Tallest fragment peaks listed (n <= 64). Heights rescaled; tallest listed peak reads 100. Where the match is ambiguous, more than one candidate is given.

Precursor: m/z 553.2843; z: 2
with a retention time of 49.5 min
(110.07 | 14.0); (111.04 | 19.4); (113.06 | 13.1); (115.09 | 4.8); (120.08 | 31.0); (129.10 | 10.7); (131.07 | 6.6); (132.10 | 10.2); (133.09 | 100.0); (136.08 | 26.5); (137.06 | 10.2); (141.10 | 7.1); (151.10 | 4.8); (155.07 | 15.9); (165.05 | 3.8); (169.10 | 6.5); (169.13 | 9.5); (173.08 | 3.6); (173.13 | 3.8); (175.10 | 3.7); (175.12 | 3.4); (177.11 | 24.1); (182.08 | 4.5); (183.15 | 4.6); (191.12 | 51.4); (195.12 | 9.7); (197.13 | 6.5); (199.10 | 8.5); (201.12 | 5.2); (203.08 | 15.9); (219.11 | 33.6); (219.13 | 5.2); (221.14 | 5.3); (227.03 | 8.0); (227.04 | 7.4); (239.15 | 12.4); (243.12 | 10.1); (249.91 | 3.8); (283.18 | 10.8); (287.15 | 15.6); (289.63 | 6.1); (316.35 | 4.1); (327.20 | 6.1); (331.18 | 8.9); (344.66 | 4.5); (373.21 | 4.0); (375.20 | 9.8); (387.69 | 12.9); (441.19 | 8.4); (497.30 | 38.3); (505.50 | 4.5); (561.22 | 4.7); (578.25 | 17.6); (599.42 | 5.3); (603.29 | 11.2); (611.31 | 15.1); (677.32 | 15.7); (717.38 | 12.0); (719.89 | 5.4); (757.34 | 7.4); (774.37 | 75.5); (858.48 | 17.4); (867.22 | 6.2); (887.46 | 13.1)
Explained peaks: {"110.07": "imm(H)", "120.08": "imm(F)", "136.08": "imm(Y)", "182.08": "y1", "191.12": "a2", "219.11": "b2", "289.63": "y4 2+", "387.69": "y6 2+", "441.19": "y3", "561.22": "y4-NH3", "578.25": "y4", "677.32": "y5", "757.34": "y6-NH3", "774.37": "y6", "887.46": "y7"}
Call: AFLPVHCRY (confidence 99%)
Elemental formula: C52H76N14O11S; Matched intensity: 37%; From protein: GPI alpha-1,4-mannosyltransferase I, stabilizing subunit (PIGX, Q8TBF5); Residues: 144-152; Protein's organism: Homo sapiens; Measured neutral mass: 1104.554 Da; Order not fixed by the main ion series: A1-F2, C7-R8

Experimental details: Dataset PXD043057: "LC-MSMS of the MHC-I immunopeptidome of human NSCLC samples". The sample was sourced from Homo sapiens. Undigested sample; no protease applied. MS/MS acquired on orbitrap.